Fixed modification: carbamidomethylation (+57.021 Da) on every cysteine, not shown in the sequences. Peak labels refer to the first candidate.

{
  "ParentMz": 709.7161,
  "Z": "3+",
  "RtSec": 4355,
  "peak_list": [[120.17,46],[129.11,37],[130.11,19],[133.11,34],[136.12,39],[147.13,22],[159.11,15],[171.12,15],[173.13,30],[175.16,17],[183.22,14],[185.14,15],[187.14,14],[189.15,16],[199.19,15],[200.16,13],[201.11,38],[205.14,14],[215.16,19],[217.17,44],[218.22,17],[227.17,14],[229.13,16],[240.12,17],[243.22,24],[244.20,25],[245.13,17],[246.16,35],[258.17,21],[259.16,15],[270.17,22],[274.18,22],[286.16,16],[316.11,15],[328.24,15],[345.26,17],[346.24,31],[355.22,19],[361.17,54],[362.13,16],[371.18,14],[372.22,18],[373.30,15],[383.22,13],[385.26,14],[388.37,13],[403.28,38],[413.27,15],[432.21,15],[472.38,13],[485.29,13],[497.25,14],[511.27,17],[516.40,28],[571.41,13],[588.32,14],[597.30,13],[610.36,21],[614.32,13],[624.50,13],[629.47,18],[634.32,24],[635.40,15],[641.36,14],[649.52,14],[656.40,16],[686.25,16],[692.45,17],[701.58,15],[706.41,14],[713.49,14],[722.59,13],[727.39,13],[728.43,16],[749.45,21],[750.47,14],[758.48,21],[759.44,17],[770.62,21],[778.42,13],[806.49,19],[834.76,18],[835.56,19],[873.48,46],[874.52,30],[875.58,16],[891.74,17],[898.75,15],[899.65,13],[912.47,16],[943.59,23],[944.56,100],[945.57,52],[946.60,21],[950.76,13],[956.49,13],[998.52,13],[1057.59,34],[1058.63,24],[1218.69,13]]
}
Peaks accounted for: [(120.17, "imm(F)"), (217.17, "b2"), (129.11, "y1-H2O"), (346.24, "b3"), (943.59, "y8"), (147.13, "y1"), (258.17, "y2-NH3"), (770.62, "y13^2"), (749.45, "y6"), (806.49, "y7"), (891.74, "y15^2"), (189.15, "a2"), (588.32, "b5"), (649.52, "y11^2"), (472.38, "y8^2 or b8^2"), (388.37, "y3")]
Likeliest peptide: TDEIEEIILQHGFTILQK [0.99]
Molecular formula: C96H155N23O31
Calculated monoisotopic mass: 2126.1259 Da
Error: +0.3 ppm
Share of listed intensity explained: 18%
Bonds covered: 9 of 17
Protein's organism: Exaiptasia diaphana
Precursor neutral mass: 2126.126 Da

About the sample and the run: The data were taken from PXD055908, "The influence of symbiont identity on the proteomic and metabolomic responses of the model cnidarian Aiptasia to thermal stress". The biological material was derived from Exaiptasia diaphana. Sample conditions: material: host tissue fraction (symbionts removed). The digest was prepared with trypsin. Instrument: Orbitrap Fusion Lumos; fragmentation: HCD. Fragment m/z values are accurate only to about 0.5.